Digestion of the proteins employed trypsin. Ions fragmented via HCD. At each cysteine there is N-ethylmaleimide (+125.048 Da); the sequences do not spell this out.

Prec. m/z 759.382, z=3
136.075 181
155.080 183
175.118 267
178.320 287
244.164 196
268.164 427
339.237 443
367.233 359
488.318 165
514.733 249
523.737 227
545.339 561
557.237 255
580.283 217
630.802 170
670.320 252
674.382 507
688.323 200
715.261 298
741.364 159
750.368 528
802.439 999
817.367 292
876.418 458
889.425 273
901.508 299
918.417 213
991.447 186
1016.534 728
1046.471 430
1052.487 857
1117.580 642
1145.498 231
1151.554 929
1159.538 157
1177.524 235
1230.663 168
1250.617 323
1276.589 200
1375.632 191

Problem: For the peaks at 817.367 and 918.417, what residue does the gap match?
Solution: Gap of 101.050 observed, consistent with residue mass 101.048 for threonine (T).

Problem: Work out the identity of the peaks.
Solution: 175.118 is y1 +R, 488.318 is y4 +TIV, 545.339 is y5 +G, 674.382 is y6 +E, 802.439 is y7 +Q, 901.508 is y8 +V, 1016.534 is y9 +D, 1117.580 is y10 +T, 1230.663 is y11 +L, 817.367 is b7, 918.417 is b8 +T, 1046.471 is b9 +Q, 523.737 is b9++, 580.283 is b10++ +L, 630.802 is b11++ +T, 1375.632 is b12 +D, 688.323 is b12++, 514.733 is b9-H2O++

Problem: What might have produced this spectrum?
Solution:
1) GM(ox)SFHQITQLTDVQEGTIVR (0.99)